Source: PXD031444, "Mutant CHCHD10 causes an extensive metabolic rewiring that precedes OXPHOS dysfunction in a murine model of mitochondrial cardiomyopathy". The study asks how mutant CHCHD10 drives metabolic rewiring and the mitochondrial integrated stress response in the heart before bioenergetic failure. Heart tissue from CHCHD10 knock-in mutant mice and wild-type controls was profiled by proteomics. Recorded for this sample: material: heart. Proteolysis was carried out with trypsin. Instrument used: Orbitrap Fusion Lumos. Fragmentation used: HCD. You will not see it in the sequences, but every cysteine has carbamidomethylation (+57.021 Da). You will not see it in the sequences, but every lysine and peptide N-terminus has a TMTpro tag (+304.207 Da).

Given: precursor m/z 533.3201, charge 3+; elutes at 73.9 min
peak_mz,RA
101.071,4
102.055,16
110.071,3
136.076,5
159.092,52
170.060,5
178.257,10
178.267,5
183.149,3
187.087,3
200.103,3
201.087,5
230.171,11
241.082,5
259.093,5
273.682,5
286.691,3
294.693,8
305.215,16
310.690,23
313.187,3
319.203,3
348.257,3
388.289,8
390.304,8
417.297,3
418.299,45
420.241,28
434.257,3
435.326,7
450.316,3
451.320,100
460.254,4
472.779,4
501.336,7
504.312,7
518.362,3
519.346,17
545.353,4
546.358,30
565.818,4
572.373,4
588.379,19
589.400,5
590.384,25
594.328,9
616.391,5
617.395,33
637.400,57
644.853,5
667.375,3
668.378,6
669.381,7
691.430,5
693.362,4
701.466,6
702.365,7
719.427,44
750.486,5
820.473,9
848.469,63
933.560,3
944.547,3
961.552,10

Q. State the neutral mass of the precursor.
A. A neutral mass of 1596.938 Da follows from (m/z − 1.00728) × 3.

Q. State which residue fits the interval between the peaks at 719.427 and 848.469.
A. The separation is 129.042, consistent with glutamate (E) at residue mass 129.043.

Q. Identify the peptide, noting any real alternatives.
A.
1) LTAEELWK | 99%

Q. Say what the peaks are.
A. y1 = 451.320 | b5 = 848.469 | y2 = 637.400 | imm(W) = 159.092 | b1 = 418.299 | b4 = 719.427 | b3 = 590.384 | y2-NH3²⁺ = 310.690 | b2 = 519.346 | imm(E) = 102.055 | whole tag = 305.215 | b6 = 961.552 | a5 = 820.473 | a1 = 390.304 | b2-H2O = 501.336 | internal EE = 259.093 | internal AE = 201.087 | a4 = 691.430 | y3 = 750.486 | internal EE-H2O = 241.082 | b3-H2O = 572.373 | y2²⁺ = 319.203 | a6 = 933.560

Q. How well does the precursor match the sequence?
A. Taking 533.3197 as the calculated m/z, the error equals +0.8 ppm.

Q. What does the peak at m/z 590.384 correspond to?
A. The peak at m/z 590.384 is b3: the first 3 residues (LTA), charge 1+.